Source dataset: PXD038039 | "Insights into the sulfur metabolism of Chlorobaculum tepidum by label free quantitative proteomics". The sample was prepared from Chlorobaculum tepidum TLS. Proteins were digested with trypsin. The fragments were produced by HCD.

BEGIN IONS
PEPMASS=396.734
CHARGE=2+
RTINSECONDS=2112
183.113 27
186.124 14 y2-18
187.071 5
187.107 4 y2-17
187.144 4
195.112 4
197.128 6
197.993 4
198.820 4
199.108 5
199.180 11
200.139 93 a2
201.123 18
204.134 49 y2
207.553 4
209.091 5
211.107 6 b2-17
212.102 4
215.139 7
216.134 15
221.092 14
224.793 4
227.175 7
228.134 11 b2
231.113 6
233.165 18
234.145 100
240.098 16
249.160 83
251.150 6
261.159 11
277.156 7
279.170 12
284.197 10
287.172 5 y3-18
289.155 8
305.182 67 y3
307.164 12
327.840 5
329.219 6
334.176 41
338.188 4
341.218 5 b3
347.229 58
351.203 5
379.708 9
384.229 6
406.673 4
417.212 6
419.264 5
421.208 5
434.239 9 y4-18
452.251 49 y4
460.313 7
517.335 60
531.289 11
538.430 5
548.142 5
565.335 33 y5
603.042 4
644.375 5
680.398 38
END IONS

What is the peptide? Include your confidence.
NIIFTGK
Reliability: 0.90
Other candidates: none
Looks chimeric with: LYGIISK, charge 2, m/z 397.24; its peaks: y2 234.145, b2 277.156, b3 334.176, y3 347.229, y4 460.313, y5 517.335, y6 680.398